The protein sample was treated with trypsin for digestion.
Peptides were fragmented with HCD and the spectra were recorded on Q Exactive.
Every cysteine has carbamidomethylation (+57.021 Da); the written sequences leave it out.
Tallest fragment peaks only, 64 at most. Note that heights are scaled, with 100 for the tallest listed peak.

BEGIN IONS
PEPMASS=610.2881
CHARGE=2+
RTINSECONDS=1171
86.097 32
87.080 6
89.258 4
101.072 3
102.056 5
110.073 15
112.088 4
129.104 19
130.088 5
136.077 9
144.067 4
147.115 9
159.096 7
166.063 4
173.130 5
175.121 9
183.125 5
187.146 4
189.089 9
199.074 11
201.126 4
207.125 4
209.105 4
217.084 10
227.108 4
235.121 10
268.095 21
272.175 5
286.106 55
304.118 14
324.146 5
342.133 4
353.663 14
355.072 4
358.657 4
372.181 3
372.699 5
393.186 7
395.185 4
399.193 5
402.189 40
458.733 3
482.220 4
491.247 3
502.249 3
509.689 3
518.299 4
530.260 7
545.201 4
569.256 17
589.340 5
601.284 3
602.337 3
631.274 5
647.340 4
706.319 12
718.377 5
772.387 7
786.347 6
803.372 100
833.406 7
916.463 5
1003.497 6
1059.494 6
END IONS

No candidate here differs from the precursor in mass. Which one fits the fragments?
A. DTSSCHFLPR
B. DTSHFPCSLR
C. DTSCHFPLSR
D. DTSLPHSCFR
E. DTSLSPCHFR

DTSLPHSCFR, labeled D. A count of matched b and y ions gives 8 for A, 7 for B, 7 for C, 13 for D and 10 for E.

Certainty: 99%
Assignments:
mz,ion
175.121,y1
482.220,y3
569.256,y4
706.319,y5
353.663,y5++
803.372,y6
402.189,y6++
916.463,y7
458.733,y7++
1003.497,y8
502.249,y8++
217.084,b2
304.118,b3
786.347,y6-NH3
393.186,y6-H2O++
199.074,b2-H2O
286.106,b3-H2O
399.193,b4-H2O
189.089,a2
601.284,precursor-H2O++
173.130,int(SL-CO)
201.126,int(SL)
207.125,int(PH-CO)
235.121,int(PH)
86.097,L/I immonium
110.073,H immonium
112.088,R-NH3 immonium